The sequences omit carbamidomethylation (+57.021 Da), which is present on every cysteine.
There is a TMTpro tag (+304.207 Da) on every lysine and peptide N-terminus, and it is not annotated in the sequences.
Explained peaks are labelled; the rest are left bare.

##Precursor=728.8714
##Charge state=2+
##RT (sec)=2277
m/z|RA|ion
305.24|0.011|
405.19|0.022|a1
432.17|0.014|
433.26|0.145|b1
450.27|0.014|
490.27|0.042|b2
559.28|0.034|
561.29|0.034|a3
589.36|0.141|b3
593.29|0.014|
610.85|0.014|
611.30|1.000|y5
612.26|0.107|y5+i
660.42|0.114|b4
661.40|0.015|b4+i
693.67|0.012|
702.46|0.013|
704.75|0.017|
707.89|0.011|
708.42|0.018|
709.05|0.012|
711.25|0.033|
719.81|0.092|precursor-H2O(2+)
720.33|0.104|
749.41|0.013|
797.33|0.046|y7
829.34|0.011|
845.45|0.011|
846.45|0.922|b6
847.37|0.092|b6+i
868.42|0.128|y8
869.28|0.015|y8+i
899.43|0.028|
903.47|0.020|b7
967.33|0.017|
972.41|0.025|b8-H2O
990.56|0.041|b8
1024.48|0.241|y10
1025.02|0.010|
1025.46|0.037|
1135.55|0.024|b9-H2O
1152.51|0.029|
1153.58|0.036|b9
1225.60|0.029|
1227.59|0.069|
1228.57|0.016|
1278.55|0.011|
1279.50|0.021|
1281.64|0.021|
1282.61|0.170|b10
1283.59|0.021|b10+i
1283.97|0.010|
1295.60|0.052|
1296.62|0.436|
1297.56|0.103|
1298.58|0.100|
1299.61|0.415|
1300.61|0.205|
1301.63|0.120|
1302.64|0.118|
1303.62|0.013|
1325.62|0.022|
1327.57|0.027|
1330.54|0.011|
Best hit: QGVAADGSYER
P(correct): 0.99
Molecular formula: C55[13C]7H98N16[15N]2O22
Monoisotopic mass: 1455.7279 Da
Explained intensity: 61%
Bond coverage: 9 of 10
Organism: Streptomyces formicae
Neutral mass: 1455.728 Da

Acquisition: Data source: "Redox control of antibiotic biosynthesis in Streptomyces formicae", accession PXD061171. Source organism: Streptomyces formicae. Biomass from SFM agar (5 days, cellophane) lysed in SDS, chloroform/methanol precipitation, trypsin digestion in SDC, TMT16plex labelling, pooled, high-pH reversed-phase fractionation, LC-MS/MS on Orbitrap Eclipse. Sample details: material: whole-cell biomass; medium: SFM agar; time: 5 days growth. The proteins underwent trypsin digestion. How were the spectra acquired? On Orbitrap Eclipse, using CID. Expect fragment mass errors of up to 0.5 m/z.